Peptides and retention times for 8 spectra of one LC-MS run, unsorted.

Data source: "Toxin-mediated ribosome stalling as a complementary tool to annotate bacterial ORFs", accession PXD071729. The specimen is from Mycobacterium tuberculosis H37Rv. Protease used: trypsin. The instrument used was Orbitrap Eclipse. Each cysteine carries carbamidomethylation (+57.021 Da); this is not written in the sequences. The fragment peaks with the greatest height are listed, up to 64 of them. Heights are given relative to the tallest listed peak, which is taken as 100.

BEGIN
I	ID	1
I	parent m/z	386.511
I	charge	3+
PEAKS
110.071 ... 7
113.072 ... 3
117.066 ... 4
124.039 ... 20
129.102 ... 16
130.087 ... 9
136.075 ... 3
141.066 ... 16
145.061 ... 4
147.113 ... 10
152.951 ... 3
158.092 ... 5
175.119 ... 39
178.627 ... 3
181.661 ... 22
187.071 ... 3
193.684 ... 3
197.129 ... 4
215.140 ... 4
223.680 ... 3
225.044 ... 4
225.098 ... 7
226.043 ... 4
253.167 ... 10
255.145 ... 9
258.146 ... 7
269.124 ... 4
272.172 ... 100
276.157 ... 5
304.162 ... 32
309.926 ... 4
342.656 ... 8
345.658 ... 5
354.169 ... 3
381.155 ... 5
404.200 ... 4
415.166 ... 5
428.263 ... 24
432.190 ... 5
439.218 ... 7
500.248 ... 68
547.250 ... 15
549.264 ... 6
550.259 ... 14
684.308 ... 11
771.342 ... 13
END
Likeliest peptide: SGELSHQDER
Match probability: 0.99
Peak annotations: 110.07 [imm(H)], 117.07 [a2], 145.06 [b2], 158.09 [y1-NH3], 175.12 [y1], 304.16 [y2], 342.66 [y5(2+)], 381.16 [HQD internal], 547.25 [y4], 684.31 [y5], 771.34 [y6]
Elution time: 18.2 minutes

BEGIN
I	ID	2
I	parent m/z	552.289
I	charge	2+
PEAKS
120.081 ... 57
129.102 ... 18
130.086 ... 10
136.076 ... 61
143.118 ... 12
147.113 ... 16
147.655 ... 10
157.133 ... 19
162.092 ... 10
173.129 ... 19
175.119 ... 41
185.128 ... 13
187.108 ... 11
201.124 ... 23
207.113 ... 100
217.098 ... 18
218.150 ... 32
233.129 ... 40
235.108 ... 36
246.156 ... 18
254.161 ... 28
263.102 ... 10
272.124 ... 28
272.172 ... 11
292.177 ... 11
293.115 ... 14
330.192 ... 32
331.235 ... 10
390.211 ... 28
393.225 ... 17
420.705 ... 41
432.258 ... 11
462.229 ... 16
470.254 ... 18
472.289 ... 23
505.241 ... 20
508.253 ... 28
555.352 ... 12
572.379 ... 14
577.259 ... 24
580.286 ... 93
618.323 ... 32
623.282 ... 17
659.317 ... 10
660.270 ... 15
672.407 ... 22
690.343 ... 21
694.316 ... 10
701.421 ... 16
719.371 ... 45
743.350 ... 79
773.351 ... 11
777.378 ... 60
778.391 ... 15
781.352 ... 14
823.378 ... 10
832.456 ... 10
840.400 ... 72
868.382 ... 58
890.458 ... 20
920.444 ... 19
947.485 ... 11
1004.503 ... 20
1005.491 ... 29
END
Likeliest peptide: VGDLTLDGASR
Match probability: 0.99
Peak annotations: 129.10 [a2], 175.12 [y1], 272.12 [b3], 390.21 [y4], 505.24 [y5], 618.32 [y6], 719.37 [y7], 832.46 [y8], 947.49 [y9], 1004.50 [y10]
Probable second peptide in the scan: SFSSADDFAR, 2+, precursor 551.74. Ions: 235.11 [b2], 246.16 [y2], 393.23 [y3], 508.25 [y4], 623.28 [y5], 694.32 [y6], 781.35 [y7], 868.38 [y8]
Elution time: 79.8 minutes

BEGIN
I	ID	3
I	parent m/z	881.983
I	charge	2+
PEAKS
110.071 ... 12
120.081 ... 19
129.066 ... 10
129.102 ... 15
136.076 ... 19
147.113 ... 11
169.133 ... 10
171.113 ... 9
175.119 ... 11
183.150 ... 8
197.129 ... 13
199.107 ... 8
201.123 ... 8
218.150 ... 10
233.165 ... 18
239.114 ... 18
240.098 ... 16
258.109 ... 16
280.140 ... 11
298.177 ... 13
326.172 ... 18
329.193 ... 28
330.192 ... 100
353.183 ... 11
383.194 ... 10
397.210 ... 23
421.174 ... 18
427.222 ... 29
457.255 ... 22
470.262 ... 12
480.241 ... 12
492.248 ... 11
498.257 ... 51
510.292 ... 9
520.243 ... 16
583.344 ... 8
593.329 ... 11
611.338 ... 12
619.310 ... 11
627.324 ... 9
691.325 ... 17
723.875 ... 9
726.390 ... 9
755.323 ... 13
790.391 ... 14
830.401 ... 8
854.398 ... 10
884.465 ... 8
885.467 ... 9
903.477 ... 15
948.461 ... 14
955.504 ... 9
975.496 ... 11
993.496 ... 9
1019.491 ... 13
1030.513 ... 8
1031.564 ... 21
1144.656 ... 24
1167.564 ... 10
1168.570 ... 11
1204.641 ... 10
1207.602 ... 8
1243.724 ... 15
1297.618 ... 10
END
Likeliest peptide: AGYEVVLKDVSLEAAAK
Match probability: 0.98
Peak annotations: 129.07 [b2], 129.10 [y1-H2O], 136.08 [imm(Y)], 147.11 [y1], 201.12 [y2-NH3], 218.15 [y2], 421.17 [b4], 492.25 [a5], 520.24 [b5], 619.31 [b6], 885.47 [y9-H2O], 903.48 [y9], 1031.56 [y10], 1144.66 [y11], 1243.72 [y12]
Elution time: 123.2 minutes

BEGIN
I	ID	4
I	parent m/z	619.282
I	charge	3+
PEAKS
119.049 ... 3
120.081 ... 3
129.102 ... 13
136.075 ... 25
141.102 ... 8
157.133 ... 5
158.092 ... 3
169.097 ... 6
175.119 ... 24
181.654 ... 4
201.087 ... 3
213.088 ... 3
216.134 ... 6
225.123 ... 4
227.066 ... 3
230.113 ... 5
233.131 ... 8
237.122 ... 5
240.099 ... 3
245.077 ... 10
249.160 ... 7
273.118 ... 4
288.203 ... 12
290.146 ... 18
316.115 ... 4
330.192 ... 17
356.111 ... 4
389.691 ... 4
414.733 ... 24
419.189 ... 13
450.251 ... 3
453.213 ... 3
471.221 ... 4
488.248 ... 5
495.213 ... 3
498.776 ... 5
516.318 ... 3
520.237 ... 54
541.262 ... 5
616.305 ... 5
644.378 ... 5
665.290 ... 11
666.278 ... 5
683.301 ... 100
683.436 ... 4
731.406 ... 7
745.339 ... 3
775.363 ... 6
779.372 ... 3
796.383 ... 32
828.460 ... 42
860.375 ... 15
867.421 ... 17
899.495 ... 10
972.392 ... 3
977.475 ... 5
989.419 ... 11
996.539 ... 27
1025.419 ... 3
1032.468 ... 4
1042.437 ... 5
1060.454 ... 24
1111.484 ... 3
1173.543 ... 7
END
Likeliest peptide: SKGSQQEDEALYTEDR
Match probability: 0.95
Peak annotations: 136.08 [imm(Y)], 158.09 [y1-NH3], 175.12 [y1], 201.09 [EA internal], 216.13 [b2], 227.07 [ED-H2O internal], 245.08 [ED internal], 273.12 [y2-NH3], 290.15 [y2], 316.12 [DEA internal], 389.69 [y6-H2O(2+)], 419.19 [y3], 471.22 [b5-NH3], 488.25 [b5], 495.21 [b9(2+)], 520.24 [y4], 616.31 [b6], 665.29 [y5-H2O], 666.28 [y5-NH3], 683.30 [y5], 796.38 [y6], 860.38 [b8], 867.42 [y7], 972.39 [b9-NH3], 989.42 [b9], 1042.44 [b10-H2O], 1060.45 [b10], 1111.48 [y9], 1173.54 [b11]
Elution time: 86.0 minutes

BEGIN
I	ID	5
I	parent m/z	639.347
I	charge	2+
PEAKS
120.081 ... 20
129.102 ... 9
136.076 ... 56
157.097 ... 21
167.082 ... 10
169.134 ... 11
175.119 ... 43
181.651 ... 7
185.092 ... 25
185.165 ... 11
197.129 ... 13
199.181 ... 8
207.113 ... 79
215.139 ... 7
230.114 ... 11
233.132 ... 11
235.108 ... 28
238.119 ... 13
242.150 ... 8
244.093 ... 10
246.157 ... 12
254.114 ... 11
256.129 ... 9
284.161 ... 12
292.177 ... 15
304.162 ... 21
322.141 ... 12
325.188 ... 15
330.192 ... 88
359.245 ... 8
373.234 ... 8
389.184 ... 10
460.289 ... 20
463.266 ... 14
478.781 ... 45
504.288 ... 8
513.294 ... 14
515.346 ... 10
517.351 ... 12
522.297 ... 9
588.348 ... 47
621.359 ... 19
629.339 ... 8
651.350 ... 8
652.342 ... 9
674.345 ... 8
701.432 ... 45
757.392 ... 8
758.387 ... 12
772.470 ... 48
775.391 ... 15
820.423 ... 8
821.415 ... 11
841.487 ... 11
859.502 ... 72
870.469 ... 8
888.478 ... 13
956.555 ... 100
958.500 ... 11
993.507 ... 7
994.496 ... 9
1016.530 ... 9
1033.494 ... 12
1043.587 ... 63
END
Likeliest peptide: AYSPSALQTLAR
Match probability: 0.99
Peak annotations: 136.08 [imm(Y)], 157.10 [SP-CO internal], 167.08 [SP-H2O internal], 175.12 [y1], 185.09 [SP internal], 197.13 [TL-H2O internal], 207.11 [a2], 215.14 [TL internal], 230.11 [QT internal], 235.11 [b2], 238.12 [PSA-H2O internal], 242.15 [LQ internal], 246.16 [y2], 256.13 [PSA internal], 322.14 [b3], 359.25 [y3], 460.29 [y4], 478.78 [y9(2+)], 513.29 [y10-H2O(2+)], 522.30 [y10(2+)], 588.35 [y5], 701.43 [y6], 772.47 [y7], 841.49 [y8-H2O], 859.50 [y8], 956.56 [y9], 1043.59 [y10]
Elution time: 94.0 minutes

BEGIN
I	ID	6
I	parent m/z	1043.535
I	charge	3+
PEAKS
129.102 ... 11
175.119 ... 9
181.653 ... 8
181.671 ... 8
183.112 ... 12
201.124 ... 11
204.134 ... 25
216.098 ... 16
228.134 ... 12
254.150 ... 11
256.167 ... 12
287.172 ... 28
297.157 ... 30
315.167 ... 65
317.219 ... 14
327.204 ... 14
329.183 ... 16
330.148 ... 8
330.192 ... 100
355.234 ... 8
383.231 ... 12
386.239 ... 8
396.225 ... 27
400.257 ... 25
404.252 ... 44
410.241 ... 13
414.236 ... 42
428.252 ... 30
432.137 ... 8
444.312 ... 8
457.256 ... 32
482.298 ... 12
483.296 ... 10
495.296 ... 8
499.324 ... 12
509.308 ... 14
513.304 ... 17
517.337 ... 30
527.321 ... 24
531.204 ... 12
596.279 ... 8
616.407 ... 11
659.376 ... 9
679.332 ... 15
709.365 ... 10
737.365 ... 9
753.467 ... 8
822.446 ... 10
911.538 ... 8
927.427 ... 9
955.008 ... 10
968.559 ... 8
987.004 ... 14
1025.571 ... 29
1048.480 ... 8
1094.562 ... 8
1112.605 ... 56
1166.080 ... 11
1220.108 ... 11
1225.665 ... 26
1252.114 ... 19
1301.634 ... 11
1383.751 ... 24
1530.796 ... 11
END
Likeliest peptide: ISAGVVVGDGSDVGGGASIM[+15.9949]GTLSGGGTHVISIGK
Match probability: 0.99
Peak annotations: 129.10 [y1-H2O], 183.11 [b2-H2O], 201.12 [b2], 204.13 [y2], 216.10 [SAG internal], 228.13 [AGV internal], 254.15 [b3-H2O], 256.17 [GVV internal], 315.17 [SAGV internal], 317.22 [y3], 327.20 [AGVV internal], 329.18 [b4], 355.23 [GVVV internal], 386.24 [y4-H2O], 400.26 [a5], 404.25 [y4], 410.24 [b5-H2O], 428.25 [b5], 499.32 [y5-H2O], 509.31 [b6-H2O], 517.34 [y5], 527.32 [b6], 616.41 [y6], 753.47 [y7], 822.45 [y17(2+)], 911.54 [y9], 955.01 [y22-CH4SO(2+)], 968.56 [y10], 987.00 [y22(2+)], 1025.57 [y11], 1112.61 [y12], 1166.08 [y26(2+)], 1220.11 [y28-CH4SO(2+)], 1252.11 [y28(2+)], 1301.63 [y29(2+)], 1383.75 [y15], 1530.80 [y16]
Elution time: 116.3 minutes

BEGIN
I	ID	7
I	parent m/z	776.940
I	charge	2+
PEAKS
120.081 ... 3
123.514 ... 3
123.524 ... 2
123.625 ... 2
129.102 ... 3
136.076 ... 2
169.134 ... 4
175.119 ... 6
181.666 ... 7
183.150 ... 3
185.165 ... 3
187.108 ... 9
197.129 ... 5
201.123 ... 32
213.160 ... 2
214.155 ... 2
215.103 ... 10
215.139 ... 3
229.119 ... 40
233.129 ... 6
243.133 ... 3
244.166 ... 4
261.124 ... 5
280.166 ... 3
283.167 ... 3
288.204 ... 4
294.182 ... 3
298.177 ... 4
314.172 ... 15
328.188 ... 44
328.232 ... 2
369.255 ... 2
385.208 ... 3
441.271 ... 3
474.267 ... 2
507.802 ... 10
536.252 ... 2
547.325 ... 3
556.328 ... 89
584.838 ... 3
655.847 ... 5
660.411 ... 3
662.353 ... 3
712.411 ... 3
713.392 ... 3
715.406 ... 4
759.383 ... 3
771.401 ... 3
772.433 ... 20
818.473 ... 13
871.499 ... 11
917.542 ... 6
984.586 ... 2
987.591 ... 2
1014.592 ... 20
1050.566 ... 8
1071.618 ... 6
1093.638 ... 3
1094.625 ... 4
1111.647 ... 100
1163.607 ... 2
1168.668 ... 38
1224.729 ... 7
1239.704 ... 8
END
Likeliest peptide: DVVAPSLVGGLAGEIR
Match probability: 0.98
Peak annotations: 175.12 [y1], 187.11 [a2], 215.10 [b2], 280.17 [PSL-H2O internal], 288.20 [y2], 298.18 [PSL internal], 314.17 [b3], 385.21 [b4], 474.27 [y4], 584.84 [y12(2+)], 715.41 [y7], 772.43 [y8], 871.50 [y9], 984.59 [y10], 1071.62 [y11], 1168.67 [y12], 1239.70 [y13]
Probable second peptide in the scan: DIVLPPVGTATTLVR, 2+, precursor 776.46. Ions: 229.12 [b2], 328.19 [b3], 441.27 [b4], 818.47 [y8], 917.54 [y9], 1014.59 [y10], 1111.65 [y11], 1224.73 [y12]
Elution time: 115.7 minutes

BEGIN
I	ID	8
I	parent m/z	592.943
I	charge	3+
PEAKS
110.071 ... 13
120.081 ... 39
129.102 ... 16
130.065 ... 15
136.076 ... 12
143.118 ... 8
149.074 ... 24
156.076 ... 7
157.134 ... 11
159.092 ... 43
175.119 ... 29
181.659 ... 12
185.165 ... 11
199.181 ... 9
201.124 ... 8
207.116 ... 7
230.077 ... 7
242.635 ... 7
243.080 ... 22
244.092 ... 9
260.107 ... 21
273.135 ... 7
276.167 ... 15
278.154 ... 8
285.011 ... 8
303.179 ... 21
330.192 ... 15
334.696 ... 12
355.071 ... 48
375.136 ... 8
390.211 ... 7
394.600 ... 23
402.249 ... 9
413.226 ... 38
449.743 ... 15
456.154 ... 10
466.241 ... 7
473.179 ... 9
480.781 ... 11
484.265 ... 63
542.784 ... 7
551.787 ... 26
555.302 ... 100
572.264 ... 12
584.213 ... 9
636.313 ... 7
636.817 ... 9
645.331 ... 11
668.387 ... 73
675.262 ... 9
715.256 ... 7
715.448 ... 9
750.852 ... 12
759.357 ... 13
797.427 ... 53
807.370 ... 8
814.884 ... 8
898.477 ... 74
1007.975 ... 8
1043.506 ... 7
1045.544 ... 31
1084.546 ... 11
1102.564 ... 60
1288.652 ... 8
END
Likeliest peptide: MQDNWGFTELAAHTR
Match probability: 0.99
Peak annotations: 110.07 [imm(H)], 120.08 [imm(F)], 159.09 [imm(W)], 175.12 [y1], 207.12 [y3(2+)], 230.08 [DN internal], 242.64 [y4(2+)], 243.08 [b2-NH3], 244.09 [QD internal], 260.11 [b2], 276.17 [y2], 278.15 [y5(2+)], 334.70 [y6(2+)], 375.14 [b3], 390.21 [y7-H2O(2+)], 413.23 [y3], 449.74 [y8(2+)], 473.18 [DNWG internal], 484.27 [y4], 542.78 [y10-H2O(2+)], 551.79 [y10(2+)], 555.30 [y5], 636.31 [y11-NH3(2+)], 636.82 [y11-NH3(2+) M+1], 668.39 [y6], 675.26 [b5], 715.26 [b6-NH3], 750.85 [y13-NH3(2+)], 759.36 [y13(2+)], 797.43 [y7], 814.88 [y14-NH3(2+)], 898.48 [y8], 1045.54 [y9], 1084.55 [y10-H2O], 1102.56 [y10], 1288.65 [y11]
Elution time: 124.8 minutes